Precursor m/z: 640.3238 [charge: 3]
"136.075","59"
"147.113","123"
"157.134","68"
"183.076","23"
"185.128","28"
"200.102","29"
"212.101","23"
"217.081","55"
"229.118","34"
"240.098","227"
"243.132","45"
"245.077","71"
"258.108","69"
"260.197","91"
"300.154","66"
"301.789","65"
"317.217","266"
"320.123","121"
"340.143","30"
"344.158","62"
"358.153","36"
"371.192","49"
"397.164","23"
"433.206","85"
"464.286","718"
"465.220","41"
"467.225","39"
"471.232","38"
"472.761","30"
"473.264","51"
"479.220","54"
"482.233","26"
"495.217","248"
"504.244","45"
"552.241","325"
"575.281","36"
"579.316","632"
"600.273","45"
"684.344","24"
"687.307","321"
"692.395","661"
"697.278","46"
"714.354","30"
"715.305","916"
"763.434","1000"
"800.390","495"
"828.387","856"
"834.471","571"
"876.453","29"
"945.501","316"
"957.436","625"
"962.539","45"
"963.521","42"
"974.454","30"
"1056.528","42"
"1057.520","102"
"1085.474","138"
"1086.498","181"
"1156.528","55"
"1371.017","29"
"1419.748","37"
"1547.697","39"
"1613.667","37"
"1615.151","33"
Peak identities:
147.113: y1 +K
260.197: y2 +L
317.217: y3 +G
464.286: y4 +F
579.316: y5 +D
692.395: y6 +L
763.434: y7 +A
834.471: y8 +A
962.539: y9 +Q
245.077: b2 +DE
495.217: b4 +LH
552.241: b5 +G
715.305: b6 +Y
358.153: b6++
828.387: b7 +I
957.436: b8 +E
479.220: b8++
1156.528: b10 +QA
945.501: y9-NH3
472.761: y9-H2O++
217.081: a2
467.225: a4
687.307: a6
800.390: a7
157.134: AL-CO internal
185.128: AL internal
200.102: QA internal
229.118: LD internal
240.098: EQ-H2O internal
243.132: EL internal
258.108: EQ internal
300.154: ALD internal
320.123: DFG internal
371.192: IEQ internal
433.206: LDFG internal
471.232: LHGY internal
136.075: imm. Y
Likeliest peptide: DELHGYIEQAALDFGLK
Probability correct: 99%
Next best: n/a
PTMs: none
Molecular formula: C87H131N21O28
Mass error: +1.2 ppm
Share of listed intensity explained: 88%
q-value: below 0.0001
From protein: PPM-type phosphatase domain-containing protein (SMACR_07230, A0A8S8ZS67)
Taxon: Sordaria macrospora
Order not shown by the fragments: D1-E2, L3-H4

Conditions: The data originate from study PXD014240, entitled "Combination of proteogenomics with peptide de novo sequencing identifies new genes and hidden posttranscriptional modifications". The sample was taken from Sordaria macrospora. Experimental condition: strain: R19027 (wild type); genotype: wild type; genome: PRJNA391581; material: mycelium; time: 7 days; medium: BMM liquid medium; method: trypsin digestion, pH 8. Peptides were generated by digestion with trypsin.